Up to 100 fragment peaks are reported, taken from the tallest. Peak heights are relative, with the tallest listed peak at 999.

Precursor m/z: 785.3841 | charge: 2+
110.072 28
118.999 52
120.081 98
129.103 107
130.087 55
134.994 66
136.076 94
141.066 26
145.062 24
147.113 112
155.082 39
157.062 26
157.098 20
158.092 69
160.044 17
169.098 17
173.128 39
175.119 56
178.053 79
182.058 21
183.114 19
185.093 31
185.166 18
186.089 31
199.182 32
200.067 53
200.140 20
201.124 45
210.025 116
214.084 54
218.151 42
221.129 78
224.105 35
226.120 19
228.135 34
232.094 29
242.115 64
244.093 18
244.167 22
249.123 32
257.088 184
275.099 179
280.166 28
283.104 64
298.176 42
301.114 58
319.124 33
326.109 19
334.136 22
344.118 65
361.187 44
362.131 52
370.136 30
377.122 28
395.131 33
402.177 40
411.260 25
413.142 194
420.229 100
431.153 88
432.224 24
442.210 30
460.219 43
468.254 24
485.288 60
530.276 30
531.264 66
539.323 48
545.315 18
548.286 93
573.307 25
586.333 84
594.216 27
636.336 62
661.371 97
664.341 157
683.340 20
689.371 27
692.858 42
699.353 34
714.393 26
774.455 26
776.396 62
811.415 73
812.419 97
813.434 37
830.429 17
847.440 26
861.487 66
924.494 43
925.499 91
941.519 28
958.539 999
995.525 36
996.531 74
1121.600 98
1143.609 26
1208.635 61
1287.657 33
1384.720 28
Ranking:
* [+43.0058]-SSGSSYPSLLQC[+57.0215]LK [85%]
Mods: carbamylation on the N-terminus and carbamidomethylation on C12
Calculated monoisotopic mass: 1568.7505 Da
Precursor mass error: +2.0 ppm
Matched intensity: 52%
Bond coverage: 10 of 13
Protein: Trypsin (P00761)
Taxon: Sus scrofa
Residues the ladder does not order: S1-G3, C12-L13
Assignments: 129.103 is y1-H2O+, 130.087 is y1-NH3+, 136.076 is imm(Y), 145.062 is internal SG, 147.113 is y1+, 157.098 is internal PS-CO, 173.128 is internal SL-CO, 183.114 is internal SL-H2O, 185.093 is internal PS, 200.067 is b2-H2O+, 201.124 is internal SL, 214.084 is internal SGS-H2O, 232.094 is internal SGS, 257.088 is b3-H2O+, 275.099 is b3+, 280.166 is internal PSL-H2O, 298.176 is internal PSL, 319.124 is internal SGSS, 334.136 is a4+, 344.118 is b4-H2O+, 362.131 is b4+, 411.260 is internal PSLL, 420.229 is y3+, 431.153 is b5-H2O+, 530.276 is y4-H2O+, 531.264 is y4-NH3+, 539.323 is internal PSLLQ, 548.286 is y4+, 594.216 is b6-H2O+, 661.371 is y5+, 699.353 is internal PSLLQC[+57.0215], 774.455 is y6+, 861.487 is y7+, 941.519 is y8-NH3+, 958.539 is y8+, 1121.600 is y9+, 1208.635 is y10+

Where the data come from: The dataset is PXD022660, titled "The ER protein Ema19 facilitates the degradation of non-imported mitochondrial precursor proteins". The study's record names Chlamydomonas reinhardtii and Saccharomyces cerevisiae. Conditions of this sample: material: cell lysate; medium: full medium with 2% glucose; extract: GFP-Trap co-immunoprecipitation, on-bead tryptic digest. Enzyme: trypsin. Instrument of acquisition: Q Exactive HF. Note that fragments of known charge are reported as if singly charged.